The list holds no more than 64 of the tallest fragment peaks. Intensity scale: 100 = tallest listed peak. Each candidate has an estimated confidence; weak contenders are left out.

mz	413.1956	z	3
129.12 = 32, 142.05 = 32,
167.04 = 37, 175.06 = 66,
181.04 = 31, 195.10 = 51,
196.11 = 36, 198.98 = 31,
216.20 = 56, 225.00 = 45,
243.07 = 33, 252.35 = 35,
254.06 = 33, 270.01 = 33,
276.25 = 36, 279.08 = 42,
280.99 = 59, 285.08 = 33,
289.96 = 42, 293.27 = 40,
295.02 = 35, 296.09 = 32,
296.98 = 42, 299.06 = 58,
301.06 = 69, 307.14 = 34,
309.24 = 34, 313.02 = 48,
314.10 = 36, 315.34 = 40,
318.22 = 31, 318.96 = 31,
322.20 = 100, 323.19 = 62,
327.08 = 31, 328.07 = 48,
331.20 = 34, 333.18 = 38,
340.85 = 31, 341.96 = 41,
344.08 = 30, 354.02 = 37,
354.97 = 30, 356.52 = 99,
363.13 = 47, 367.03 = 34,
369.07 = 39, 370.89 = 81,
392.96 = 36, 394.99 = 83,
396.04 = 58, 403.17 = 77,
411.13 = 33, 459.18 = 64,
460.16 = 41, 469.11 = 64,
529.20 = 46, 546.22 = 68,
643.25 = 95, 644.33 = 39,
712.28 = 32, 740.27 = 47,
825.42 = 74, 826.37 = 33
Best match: VSQLS[+79.9663]PSHFR
Estimated confidence: good, 85%
Other possibilities: VS[+79.9663]QLSPSHFR (speculative, 10%)
Localization is not certain.
Modified residues: phosphorylation on S5
Molecular formula: C51H81N16O18P
Precursor error: -0.2 ppm
Backbone bonds with an ion: 4 of 9
Protein match: Thrombospondin type-1 domain-containing protein 1 (Thsd1, Q9JM61)
Protein's organism: Mus musculus
Neutral mass: 1236.565 Da
Residues whose order the peaks leave open: V1-S5, H8-F9
Peak labels, taking the likeliest candidate: 175.06 (y1); 322.20 (y2 or y5++); 459.18 (y3); 546.22 (y4); 643.25 (y5); 644.33 (y5 iso1)

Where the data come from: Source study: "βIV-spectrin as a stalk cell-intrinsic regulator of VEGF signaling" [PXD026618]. Sample from Mus musculus. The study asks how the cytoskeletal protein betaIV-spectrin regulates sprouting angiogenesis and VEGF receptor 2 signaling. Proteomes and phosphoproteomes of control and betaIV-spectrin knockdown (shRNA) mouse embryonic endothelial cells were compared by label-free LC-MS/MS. Run on Orbitrap Fusion Lumos. The fragment scans are low resolution (about ±0.5 m/z).